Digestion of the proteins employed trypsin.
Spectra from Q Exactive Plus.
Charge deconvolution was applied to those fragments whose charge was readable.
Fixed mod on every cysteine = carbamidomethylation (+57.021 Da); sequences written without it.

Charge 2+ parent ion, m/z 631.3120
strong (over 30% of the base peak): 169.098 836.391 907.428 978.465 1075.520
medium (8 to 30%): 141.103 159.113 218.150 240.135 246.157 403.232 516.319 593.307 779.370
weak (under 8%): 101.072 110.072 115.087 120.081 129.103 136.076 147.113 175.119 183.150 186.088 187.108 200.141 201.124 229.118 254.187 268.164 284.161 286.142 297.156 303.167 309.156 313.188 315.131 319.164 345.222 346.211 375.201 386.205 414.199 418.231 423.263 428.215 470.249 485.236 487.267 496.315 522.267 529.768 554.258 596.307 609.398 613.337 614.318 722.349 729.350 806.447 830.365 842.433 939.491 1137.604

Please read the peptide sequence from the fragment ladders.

The neutral mass of the precursor (m/z 631.3120, 2+) is 1260.609 Da.

y series, reading in from the C-terminus, initial value water plus a proton (19.018):
y1 175.119: +156.101 = R
y2 246.157: +71.038 = A
y3 375.201: +129.044 = E
y4 522.267: +147.066 = F
y5 593.307: +71.040 = A
y6 722.349: +129.042 = E
y7 779.370: +57.021 = G
y8 836.391: +57.021 = G
y9 907.428: +71.037 = A
y10 978.465: +71.037 = A
y11 1075.520: +97.055 = P
Mass difference, last y ion to MH+: 186.10 = a gap (could be W, or S + V, in either order)

Take a proton (1.007) as the start and read the b series from the N-terminus:
b2 187.108: +186.101 = a gap (could be S + V, in either order)
b3 284.161: +97.053 = P

Sequence with mass gaps: [186.101 Da]PAAGGEAFEAR.

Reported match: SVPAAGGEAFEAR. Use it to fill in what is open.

186.101 = SV (calculated 186.100)
Calculated mass 1260.610 Da; observed 1260.609 Da.

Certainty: confident, 99%
Interpreted peaks: 120.081 (F immonium), 159.113 (a2), 169.098 (b2-H2O), 175.119 (y1), 186.088 (int(AGG)), 187.108 (b2), 240.135 (int(PAA)), 246.157 (y2), 268.164 (int(VPA)), 284.161 (b3), 297.156 (int(PAAG)), 315.131 (int(AGGE)), 375.201 (y3), 522.267 (y4), 593.307 (y5), 722.349 (y6), 779.370 (y7), 836.391 (y8), 907.428 (y9), 978.465 (y10), 1075.520 (y11)